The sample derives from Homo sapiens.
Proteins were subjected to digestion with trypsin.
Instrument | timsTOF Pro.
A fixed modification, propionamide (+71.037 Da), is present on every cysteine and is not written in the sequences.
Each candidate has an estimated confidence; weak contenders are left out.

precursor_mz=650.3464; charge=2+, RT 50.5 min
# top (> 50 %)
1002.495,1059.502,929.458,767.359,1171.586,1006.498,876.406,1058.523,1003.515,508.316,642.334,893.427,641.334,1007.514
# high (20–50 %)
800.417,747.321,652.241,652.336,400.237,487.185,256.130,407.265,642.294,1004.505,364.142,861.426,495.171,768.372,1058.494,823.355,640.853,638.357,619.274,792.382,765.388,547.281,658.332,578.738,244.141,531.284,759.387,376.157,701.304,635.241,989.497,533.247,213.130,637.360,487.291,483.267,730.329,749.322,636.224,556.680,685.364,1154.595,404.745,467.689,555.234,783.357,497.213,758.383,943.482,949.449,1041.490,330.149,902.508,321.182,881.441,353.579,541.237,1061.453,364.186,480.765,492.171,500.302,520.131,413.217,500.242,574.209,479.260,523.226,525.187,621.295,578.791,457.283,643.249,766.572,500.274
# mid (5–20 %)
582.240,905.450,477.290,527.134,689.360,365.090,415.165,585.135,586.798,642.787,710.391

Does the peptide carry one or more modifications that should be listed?
Modifications to report: none.

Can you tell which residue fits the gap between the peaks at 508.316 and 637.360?
Peak-to-peak difference 129.044; matches glutamate (E), residue mass 129.043.

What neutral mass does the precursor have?
Taking the proton mass 1.00728 off the m/z and then multiplying by 2 gives 1298.678 Da.

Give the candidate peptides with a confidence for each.
KLEEYETLFK (almost certain, 99%)

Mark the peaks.
407.265 y3+, 500.274 b4+, 508.316 y4+, 637.360 y5+, 641.334 precursor-H2O++, 792.382 b6+, 800.417 y6+, 876.406 b7-NH3+, 893.427 b7+, 929.458 y7+, 989.497 b8-NH3+, 1006.498 b8+, 1041.490 y8-NH3+, 1058.494 y8+, 1171.586 y9+

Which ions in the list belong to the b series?
b4, b6, b7 and b8.